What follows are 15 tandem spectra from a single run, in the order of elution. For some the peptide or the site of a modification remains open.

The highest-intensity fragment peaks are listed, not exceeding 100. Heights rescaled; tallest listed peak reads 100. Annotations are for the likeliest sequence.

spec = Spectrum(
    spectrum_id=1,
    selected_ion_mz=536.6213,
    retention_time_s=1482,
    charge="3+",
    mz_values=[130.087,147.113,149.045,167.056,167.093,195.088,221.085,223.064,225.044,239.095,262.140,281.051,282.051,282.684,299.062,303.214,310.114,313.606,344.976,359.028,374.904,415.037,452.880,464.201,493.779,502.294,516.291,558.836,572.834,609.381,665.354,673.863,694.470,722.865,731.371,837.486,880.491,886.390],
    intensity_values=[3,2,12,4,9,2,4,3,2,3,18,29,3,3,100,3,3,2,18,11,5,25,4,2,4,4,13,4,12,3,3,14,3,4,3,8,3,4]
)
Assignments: 147.113 is y1 | 262.140 is y2 | 464.201 is y4 | 886.390 is y7 | 609.381 is b5 | 837.486 is b7 | 516.291 is b8++ | 572.834 is b9++ | 673.863 is b11++ | 731.371 is b12++ | 130.087 is y1-NH3 | 665.354 is b11-NH3++ | 722.865 is b12-NH3++
Putative IDs:
1. RKPLNIDH(cam)LSDDK (prob. 75%)

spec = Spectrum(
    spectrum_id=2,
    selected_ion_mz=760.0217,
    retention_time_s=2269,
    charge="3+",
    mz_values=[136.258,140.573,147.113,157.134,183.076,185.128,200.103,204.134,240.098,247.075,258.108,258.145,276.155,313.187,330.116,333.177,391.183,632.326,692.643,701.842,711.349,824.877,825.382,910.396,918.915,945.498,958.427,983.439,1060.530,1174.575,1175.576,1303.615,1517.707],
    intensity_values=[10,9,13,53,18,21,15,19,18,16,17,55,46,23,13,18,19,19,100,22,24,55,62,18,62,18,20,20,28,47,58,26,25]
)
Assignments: 147.113 is y1 | 276.155 is y2 | 391.183 is y3 | 632.326 is y5 | 945.498 is y7 | 1060.530 is y8 | 1174.575 is y9 | 1303.615 is y10 | 701.842 is y11++ | 1517.707 is y12 | 824.877 is y13++ | 918.915 is y15++ | 983.439 is y16++ | 185.128 is b2 | 313.187 is b3 | 258.145 is y2-H2O | 910.396 is y15-NH3++ | 958.427 is b9-NH3 | 157.134 is a2 | 200.103 is int(AQ) | 240.098 is int(QE-H2O) | 247.075 is int(MD) | 258.108 is int(QE) | 825.382 is y13++ 13C | 1175.576 is y9 13C
Putative IDs:
1. LAQESTMDVENDK(cam)QQLDEK (prob. 70%)

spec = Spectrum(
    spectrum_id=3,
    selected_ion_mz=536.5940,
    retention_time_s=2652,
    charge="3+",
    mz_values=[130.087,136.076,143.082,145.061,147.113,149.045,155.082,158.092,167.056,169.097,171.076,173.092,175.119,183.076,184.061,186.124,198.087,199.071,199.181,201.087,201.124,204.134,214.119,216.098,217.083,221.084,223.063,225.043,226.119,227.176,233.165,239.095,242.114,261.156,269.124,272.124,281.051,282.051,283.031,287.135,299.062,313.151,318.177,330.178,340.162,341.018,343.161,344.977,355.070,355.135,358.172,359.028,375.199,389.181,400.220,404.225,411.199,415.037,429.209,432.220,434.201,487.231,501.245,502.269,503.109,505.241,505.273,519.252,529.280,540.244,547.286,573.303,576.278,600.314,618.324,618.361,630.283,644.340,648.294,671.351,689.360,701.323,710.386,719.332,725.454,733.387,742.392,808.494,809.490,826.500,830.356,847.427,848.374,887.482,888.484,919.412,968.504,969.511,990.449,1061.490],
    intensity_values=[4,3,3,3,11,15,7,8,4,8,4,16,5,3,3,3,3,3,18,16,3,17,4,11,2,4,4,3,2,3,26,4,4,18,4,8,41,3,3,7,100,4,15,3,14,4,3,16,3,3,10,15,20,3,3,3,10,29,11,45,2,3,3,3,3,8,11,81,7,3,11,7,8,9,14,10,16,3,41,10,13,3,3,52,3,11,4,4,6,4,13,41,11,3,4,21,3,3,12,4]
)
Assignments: 147.113 is y1 | 204.134 is y2 | 318.177 is y4 | 375.199 is y5 | 432.220 is y6 | 519.252 is y7 | 648.294 is y8 | 719.332 is y9 | 848.374 is y10 | 919.412 is y11 | 990.449 is y12 | 1061.490 is y13 | 261.156 is b2 | 547.286 is b6 | 618.324 is b7 | 689.360 is b8 | 130.087 is y1-NH3 | 186.124 is y2-H2O | 358.172 is y5-NH3 | 501.245 is y7-H2O | 630.283 is y8-H2O | 701.323 is y9-H2O | 830.356 is y10-H2O | 330.178 is b3-H2O | 529.280 is b6-H2O | 600.314 is b7-H2O | 671.351 is b8-H2O | 742.392 is b9-H2O | 233.165 is a2 | 143.082 is int(AA) | 145.061 is int(SG) | 173.092 is int(AE-CO) | 183.076 is int(AE-H2O) | 198.087 is int(SGA-H2O) | 199.071 is int(ES-H2O) | 201.087 is int(AE) | 214.119 is int(AAA) | 216.098 is int(SGA) | 217.083 is int(ES) | 272.124 is int(AAE) | 287.135 is int(SGAA) | 343.161 is int(AAAE)
Putative IDs:
1. LFSGAAAAAEAESGGGGGK (prob. 99%)
Modified residues: none; Chemical formula: C67H106N20O26; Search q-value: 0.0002; Termini: one end was not made by the enzyme; Order not shown by the fragments: L1-F2, S3-A6

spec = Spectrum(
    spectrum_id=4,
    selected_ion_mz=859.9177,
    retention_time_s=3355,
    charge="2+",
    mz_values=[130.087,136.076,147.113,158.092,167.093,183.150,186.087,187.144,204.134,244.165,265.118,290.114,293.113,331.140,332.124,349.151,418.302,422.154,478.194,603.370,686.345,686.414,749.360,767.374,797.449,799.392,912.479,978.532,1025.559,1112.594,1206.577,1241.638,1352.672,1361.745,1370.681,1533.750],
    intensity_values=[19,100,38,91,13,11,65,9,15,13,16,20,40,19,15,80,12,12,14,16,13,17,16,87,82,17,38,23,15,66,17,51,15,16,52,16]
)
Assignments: 147.113 is y1 | 603.370 is y5 | 797.449 is y6 | 912.479 is y7 | 1025.559 is y8 | 1112.594 is y9 | 1241.638 is y10 | 1370.681 is y11 | 1533.750 is y12 | 767.374 is y12++ | 186.087 is b2 | 349.151 is b3 | 478.194 is b4 | 130.087 is y1-NH3 | 1352.672 is y11-H2O | 331.140 is b3-H2O | 332.124 is b3-NH3 | 158.092 is a2 | 265.118 is int(YE-CO) | 293.113 is int(YE) | 422.154 is int(YEE) | 136.076 is Imm-Y
Putative IDs:
1. NAYEESLDH(cam)LETLK (prob. 75%)

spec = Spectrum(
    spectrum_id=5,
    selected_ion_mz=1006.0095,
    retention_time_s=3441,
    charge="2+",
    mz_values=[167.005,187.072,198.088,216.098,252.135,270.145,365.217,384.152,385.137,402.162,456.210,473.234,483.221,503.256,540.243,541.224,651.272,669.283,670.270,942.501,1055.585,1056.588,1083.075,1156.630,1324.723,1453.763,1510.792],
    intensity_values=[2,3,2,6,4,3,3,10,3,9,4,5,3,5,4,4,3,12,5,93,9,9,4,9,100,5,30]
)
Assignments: 503.256 is y4 | 942.501 is y9 | 1055.585 is y10 | 1156.630 is y11 | 1324.723 is y13 | 1453.763 is y14 | 1510.792 is y15 | 216.098 is b2 | 402.162 is b4 | 198.088 is b2-H2O | 384.152 is b4-H2O | 385.137 is b4-NH3 | 483.221 is b5-H2O | 540.243 is b6-H2O | 541.224 is b6-NH3 | 669.283 is b7-H2O | 670.270 is b7-NH3 | 187.072 is int(EG) | 252.135 is int(PAT-H2O) | 270.145 is int(PAT) | 1056.588 is y10 13C
Putative IDs:
1. NTEGVGEPATIPGSVVAQER (prob. 90%)
Modified residues: none; Chemical formula: C84H139N25O32; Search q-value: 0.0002; Termini: one end was not made by the enzyme; Order not shown by the fragments: N1-T2, E3-G4, P8-A9, P12-V16, A17-R20

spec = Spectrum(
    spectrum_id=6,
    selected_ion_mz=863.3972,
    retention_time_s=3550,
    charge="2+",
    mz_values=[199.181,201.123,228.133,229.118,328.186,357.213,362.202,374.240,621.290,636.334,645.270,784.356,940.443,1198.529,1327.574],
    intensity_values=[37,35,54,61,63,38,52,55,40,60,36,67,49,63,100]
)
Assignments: 621.290 is y5 | 784.356 is y6 | 940.443 is y7 | 1198.529 is y9 | 1327.574 is y10 | 229.118 is b2 | 328.186 is b3 | 357.213 is y3-H2O | 201.123 is a2
Putative IDs:
1. IDVAEEEK(fo)YDMEVK (prob. 90%)
Modified residues: formylation on K8; Chemical formula: C74H116N16O29S; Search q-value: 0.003; Order not shown by the fragments: I1-D2, D10-K14

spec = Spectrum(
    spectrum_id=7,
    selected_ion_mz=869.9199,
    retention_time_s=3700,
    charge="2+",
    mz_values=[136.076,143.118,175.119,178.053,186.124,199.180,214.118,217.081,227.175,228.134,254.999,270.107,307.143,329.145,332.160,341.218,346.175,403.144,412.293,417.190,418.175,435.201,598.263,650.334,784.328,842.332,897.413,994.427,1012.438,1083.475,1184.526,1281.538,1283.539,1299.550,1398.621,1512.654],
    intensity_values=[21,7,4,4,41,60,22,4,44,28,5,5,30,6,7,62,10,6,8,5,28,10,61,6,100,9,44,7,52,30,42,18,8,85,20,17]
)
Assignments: 307.143 is y2 | 435.201 is y3 | 598.263 is y4 | 784.328 is y6 | 897.413 is y7 | 1012.438 is y8 | 1083.475 is y9 | 1184.526 is y10 | 1299.550 is y11 | 1398.621 is y12 | 1512.654 is y13 | 227.175 is b2 | 341.218 is b3 | 417.190 is y3-H2O | 418.175 is y3-NH3 | 994.427 is y8-H2O | 1281.538 is y11-H2O | 199.180 is a2 | 186.124 is int(NV-CO) | 214.118 is int(NV) | 217.081 is int(DT) | 228.134 is int(LN) | 329.145 is int(NVD) | 403.144 is int(DTAD) | 136.076 is Imm-Y
Putative IDs:
1. ILNVDTADIGEYQC(cam)K (prob. 99%)
Modified residues: carbamidomethylation on C14; Chemical formula: C74H119N19O27S; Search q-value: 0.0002; Termini: one end was not made by the enzyme; Order not shown by the fragments: G10-E11, C14-K15

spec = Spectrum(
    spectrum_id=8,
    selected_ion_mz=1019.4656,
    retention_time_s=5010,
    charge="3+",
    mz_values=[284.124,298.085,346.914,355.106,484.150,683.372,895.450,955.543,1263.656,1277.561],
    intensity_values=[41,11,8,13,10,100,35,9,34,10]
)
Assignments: 683.372 is y6 | 895.450 is y8 | 1263.656 is y12 | 284.124 is int(PGE)
Putative IDs:
1. C(cam)GPGEPAYTDEPVNM(ox)SAPATVPDPPENVK selected as M+1 (prob. 20%)
2. C(cam)GP(ox)GEPAYTDEPVNMSAPATVPDPPENVK selected as M+1 (prob. 15%)
3. C(cam)GPGEP(ox)AYTDEPVNMSAPATVPDPPENVK selected as M+1 (prob. 10%)
4. C(cam)GPGEPAYTDEP(ox)VNMSAPATVPDPPENVK selected as M+1 (prob. 10%)

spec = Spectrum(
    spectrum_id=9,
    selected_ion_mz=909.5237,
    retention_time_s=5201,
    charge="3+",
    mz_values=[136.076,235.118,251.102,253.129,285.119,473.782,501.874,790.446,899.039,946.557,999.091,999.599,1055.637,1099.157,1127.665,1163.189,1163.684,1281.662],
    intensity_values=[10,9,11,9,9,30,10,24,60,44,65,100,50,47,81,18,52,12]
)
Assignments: 790.446 is y8 | 946.557 is y9 | 473.782 is y9++ | 899.039 is y17++ | 999.091 is y19++ | 1055.637 is y20++ | 1099.157 is y21++ | 1127.665 is y22++ | 1163.189 is y23++ | 999.599 is y19++ 13C
Putative IDs:
1. VSNTAGSITVPITVIVLDRPGPPGPIR (prob. 90%)
Modified residues: none; Chemical formula: C122H208N34O36; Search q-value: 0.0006; Termini: one end was not made by the enzyme; Order not shown by the fragments: V1-T4, T9-V10, P11-D18, P20-R27

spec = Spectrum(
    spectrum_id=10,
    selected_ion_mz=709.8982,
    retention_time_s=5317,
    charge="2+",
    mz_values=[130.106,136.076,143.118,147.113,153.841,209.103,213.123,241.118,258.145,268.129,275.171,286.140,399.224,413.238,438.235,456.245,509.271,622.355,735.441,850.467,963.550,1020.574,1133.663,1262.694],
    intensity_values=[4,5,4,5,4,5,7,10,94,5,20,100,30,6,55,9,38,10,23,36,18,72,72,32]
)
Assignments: 147.113 is y1 | 275.171 is y3 | 438.235 is y4 | 509.271 is y5 | 622.355 is y6 | 735.441 is y7 | 850.467 is y8 | 963.550 is y9 | 1020.574 is y10 | 1133.663 is y11 | 1262.694 is y12 | 286.140 is b2 | 399.224 is b3 | 456.245 is b4 | 268.129 is b2-H2O | 258.145 is a2 | 413.238 is int(ELGI) | 136.076 is Imm-Y
Putative IDs:
1. (cam)-VELGIDLLAYGAK (prob. 75%)

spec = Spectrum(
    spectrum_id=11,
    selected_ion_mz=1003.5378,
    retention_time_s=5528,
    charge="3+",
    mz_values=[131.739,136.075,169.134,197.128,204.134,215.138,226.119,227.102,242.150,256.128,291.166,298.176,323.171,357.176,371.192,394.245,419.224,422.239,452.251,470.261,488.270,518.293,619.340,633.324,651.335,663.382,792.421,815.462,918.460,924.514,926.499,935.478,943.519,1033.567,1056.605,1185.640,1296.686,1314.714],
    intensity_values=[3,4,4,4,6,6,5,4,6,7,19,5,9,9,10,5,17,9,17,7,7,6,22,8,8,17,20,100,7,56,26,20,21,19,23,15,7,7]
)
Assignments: 204.134 is y2 | 291.166 is y3 | 419.224 is y4 | 518.293 is y5 | 619.340 is y6 | 815.462 is y8 | 943.519 is y9 | 1056.605 is y10 | 1185.640 is y11 | 924.514 is y17++ | 488.270 is b5 | 651.335 is b6 | 935.478 is b9 | 926.499 is y9-NH3 | 1296.686 is y12-NH3 | 256.128 is b3-H2O | 357.176 is b4-H2O | 470.261 is b5-H2O | 633.324 is b6-H2O | 918.460 is b9-NH3 | 169.134 is int(PV-CO) | 197.128 is int(PV) | 215.138 is int(TL) | 226.119 is int(PQ) | 227.102 is int(PE) | 242.150 is int(LQ) | 298.176 is int(PVT) | 323.171 is int(PPQ) | 371.192 is int(LQE) | 422.239 is int(PPQV) | 663.382 is int(PPQVLQ) | 136.075 is Imm-Y
Putative IDs:
1. SSVTLYVNAPEPPQVLQELQPVTVQSGK (prob. 90%)
Modified residues: none; Chemical formula: C134H218N34O44; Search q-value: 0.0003; Order not shown by the fragments: S1-L5, V7-A9, P10-E11, P12-Q17, P21-V22, G27-K28

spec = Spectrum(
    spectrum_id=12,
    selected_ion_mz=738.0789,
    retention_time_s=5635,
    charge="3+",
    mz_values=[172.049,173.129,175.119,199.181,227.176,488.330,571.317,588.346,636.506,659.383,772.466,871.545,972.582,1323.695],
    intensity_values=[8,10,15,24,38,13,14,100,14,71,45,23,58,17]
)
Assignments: 175.119 is y1 | 588.346 is y5 | 659.383 is y6 | 772.466 is y7 | 972.582 is y9 | 227.176 is b2 | 571.317 is y5-NH3 | 199.181 is a2
Putative IDs:
1. IILDGLDADNTVTVIAGSK(fo)LR (prob. 40%)

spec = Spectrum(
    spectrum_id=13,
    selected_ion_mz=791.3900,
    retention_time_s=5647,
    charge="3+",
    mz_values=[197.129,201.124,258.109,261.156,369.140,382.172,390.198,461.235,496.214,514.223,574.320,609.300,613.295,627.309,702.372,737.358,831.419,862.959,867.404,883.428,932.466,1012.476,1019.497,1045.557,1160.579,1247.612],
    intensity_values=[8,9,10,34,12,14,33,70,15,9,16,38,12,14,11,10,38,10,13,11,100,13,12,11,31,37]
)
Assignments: 261.156 is y3 | 390.198 is y4 | 461.235 is y5 | 574.320 is y6 | 702.372 is y7 | 831.419 is y8 | 932.466 is y9 | 1045.557 is y10 | 1160.579 is y11 | 1247.612 is y12 | 514.223 is b4 | 627.309 is b5 | 883.428 is b7 | 1012.476 is b8 | 382.172 is b3-H2O | 496.214 is b4-H2O | 609.300 is b5-H2O | 737.358 is b6-H2O | 201.124 is int(IS) | 258.109 is int(QE)
Putative IDs:
1. ENK(fo)NLQQEISDLTEQIAEGGK (prob. 80%)
2. (fo)-ENKNLQQEISDLTEQIAEGGK (prob. 5%)

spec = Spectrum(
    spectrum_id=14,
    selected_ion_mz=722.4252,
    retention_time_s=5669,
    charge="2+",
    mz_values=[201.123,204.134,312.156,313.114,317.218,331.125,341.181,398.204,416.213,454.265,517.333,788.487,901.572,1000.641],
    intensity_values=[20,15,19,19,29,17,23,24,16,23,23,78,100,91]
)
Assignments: 204.134 is y2 | 317.218 is y3 | 517.333 is y5 | 788.487 is y8 | 901.572 is y9 | 1000.641 is y10 | 331.125 is b4 | 313.114 is b4-H2O | 201.123 is int(SI)
Putative IDs:
1. AGDSIVLSAISILGK (prob. 99%)
Modified residues: none; Chemical formula: C64H114N16O21; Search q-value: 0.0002; Order not shown by the fragments: A1-S4, S8-I10, S11-I12, G14-K15

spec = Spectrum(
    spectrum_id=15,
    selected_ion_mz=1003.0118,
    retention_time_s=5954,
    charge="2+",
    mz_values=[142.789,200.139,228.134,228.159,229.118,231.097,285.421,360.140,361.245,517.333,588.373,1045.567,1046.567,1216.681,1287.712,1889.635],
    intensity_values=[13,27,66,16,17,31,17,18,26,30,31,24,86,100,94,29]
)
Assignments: 361.245 is y3 | 517.333 is y4 | 588.373 is y5 | 1046.567 is y9 | 1216.681 is y11 | 1287.712 is y12 | 228.134 is b2 | 200.139 is a2 | 229.118 is int(LD) | 231.097 is int(TE) | 360.140 is int(TEE)
Putative IDs:
1. NLTEEMAGLDETIAK(fo)LTK (prob. 40%)

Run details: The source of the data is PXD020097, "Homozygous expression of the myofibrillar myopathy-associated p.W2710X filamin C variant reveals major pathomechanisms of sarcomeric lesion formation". Source species: Mus musculus. The sample: material: soleus muscle fiber sarcoplasm, laser-microdissected; extract: tryptic digest. Protease used: trypsin. Acquired on Q Exactive.